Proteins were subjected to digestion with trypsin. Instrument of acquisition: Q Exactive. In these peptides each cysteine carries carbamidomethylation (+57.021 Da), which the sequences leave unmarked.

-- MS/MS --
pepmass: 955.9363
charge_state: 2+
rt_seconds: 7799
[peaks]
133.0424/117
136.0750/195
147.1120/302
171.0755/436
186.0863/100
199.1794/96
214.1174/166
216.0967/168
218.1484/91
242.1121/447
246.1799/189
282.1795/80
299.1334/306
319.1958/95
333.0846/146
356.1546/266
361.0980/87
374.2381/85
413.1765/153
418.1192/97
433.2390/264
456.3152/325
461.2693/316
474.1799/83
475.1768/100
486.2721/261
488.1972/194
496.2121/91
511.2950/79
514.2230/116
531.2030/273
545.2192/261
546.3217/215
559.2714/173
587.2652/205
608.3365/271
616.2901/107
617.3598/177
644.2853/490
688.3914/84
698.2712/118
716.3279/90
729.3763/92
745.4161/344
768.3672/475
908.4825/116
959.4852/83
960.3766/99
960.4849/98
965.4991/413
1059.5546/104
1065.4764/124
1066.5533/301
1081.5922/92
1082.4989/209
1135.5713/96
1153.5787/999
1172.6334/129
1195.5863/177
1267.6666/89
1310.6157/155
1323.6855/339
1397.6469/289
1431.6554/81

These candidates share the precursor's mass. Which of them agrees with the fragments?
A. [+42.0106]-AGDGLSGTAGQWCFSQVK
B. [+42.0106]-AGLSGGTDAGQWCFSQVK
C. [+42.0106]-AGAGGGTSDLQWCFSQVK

C - [+42.0106]-AGAGGGTSDLQWCFSQVK.

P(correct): 0.99
Annotated peaks: 133.0424 Imm-C(cam), 147.1120 y1, 171.0755 b2, 186.0863 GAG internal, 214.1174 a3, 216.0967 GGT internal, 242.1121 b3, 246.1799 y2, 299.1334 b4, 356.1546 b5, 374.2381 y3, 413.1765 b6, 461.2693 y4, 475.1768 QWC internal, 496.2121 b7-H2O, 514.2230 b7, 608.3365 y5, 698.2712 b9-H2O, 768.3672 y6, 1065.4764 y8-NH3, 1082.4989 y8, 1195.5863 y9, 1310.6157 y10, 1397.6469 y11